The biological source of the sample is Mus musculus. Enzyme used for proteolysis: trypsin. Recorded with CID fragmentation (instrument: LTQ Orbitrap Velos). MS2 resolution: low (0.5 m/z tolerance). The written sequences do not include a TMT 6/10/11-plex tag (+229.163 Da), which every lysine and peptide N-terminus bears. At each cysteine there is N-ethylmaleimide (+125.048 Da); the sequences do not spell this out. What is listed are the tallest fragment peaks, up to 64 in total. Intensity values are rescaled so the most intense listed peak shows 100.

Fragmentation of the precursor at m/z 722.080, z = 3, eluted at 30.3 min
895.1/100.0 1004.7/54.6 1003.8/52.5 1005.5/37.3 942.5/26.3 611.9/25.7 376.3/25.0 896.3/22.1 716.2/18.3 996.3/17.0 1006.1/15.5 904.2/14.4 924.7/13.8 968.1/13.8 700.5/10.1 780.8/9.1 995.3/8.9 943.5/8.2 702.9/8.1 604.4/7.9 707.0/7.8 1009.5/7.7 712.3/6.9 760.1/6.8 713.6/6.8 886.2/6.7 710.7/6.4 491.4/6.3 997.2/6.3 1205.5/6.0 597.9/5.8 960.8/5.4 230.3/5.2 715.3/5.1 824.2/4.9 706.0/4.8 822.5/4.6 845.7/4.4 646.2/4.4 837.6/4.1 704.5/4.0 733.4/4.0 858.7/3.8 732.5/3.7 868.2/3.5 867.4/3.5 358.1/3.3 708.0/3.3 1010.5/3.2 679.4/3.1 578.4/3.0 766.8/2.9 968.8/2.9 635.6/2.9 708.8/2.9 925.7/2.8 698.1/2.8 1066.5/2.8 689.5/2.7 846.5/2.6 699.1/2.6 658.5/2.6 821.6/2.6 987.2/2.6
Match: SNSQSYIGRPIQLDK
Confidence: confident, 99%
Other candidates: none
Theoretical neutral mass: 2163.2054 Da; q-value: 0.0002; Neutral mass: 2163.218 Da
Peaks accounted for: y_1 +K (376.3); y_2 +D (491.4); y_3 +L (604.4); y_4 +Q (732.5); y_6 +PI (942.5); y_8++ +GR (578.4); y_11++ +SYI (760.1); y_12++ +Q (824.2); y_13++ +S (867.4); y_14++ +N (924.7); b_4 (646.2); b_5 +S (733.4); b_7 +YI (1009.5); b_8 +G (1066.5); b_9++ +R (611.9); b_12++ +PIQ (780.8); b_13++ +L (837.6); b_14++ +D (895.1); y_6 iso1 (943.5); b_7 iso1 (1010.5)